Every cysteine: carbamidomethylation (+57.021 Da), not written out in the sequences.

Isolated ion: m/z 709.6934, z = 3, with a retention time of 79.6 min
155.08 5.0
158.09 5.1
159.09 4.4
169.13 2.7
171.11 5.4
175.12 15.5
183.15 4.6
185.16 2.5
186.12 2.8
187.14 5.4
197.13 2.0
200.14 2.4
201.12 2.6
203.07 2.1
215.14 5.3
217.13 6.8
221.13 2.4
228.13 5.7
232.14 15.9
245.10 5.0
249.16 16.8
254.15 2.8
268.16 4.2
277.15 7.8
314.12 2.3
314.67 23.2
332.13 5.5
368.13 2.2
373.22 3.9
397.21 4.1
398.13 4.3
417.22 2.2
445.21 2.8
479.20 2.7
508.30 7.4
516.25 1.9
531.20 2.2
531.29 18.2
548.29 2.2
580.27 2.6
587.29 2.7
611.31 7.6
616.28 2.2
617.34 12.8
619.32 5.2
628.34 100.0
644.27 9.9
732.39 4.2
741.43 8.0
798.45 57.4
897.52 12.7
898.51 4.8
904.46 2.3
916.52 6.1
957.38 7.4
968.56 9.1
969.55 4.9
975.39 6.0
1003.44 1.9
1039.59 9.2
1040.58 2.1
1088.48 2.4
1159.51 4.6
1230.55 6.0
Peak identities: y(1) +R 175.12; y(2) +G 232.14; y(5) +GLE 531.29; y(6) +P 628.34; y(6) 2+ 314.67; y(7) +L 741.43; y(8) +G 798.45; y(9) +V 897.52; y(10) +A 968.56; y(11) +A 1039.59; b(2) +LY 277.15; b(5) +YGM[Oxidation] 644.27; b(8) +PM[Oxidation]S 975.39; b(9) +L 1088.48; b(10) +A 1159.51; b(11) +A 1230.55; y(1)-NH3 158.09; b(8)-H2O 957.38; a(2) 249.16; a(5) 616.28; internal-PG 155.08; internal-AV 171.11; internal-SL 201.12; internal-AVG 228.13; internal-M[Oxidation]P 245.10; internal-GLP 268.16; internal-PM[Oxidation]S-H2O 314.12; internal-PM[Oxidation]S 332.13; internal-YGM[Oxidation] 368.13; internal-PGLE 397.21; internal-PM[Oxidation]SLA 516.25; internal-PM[Oxidation]SLAA 587.29
Best candidate: LYYGM[Oxidation]PM[Oxidation]SLAAVGLPGLEGR - 99%
PTMs: oxidation on M5 and oxidation on M7
Share of listed intensity explained: 75%
Cleavages seen: 12 of 19
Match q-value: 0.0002
Observed mass: 2126.058 Da
Stretches of unproven order: L1-Y2, Y3-M5, P6-S8, G16-E18

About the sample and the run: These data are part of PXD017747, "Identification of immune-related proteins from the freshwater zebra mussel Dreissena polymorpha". Organism of origin: Dreissena polymorpha. Digest: trypsin. Mass spectrometer used: Q Exactive HF.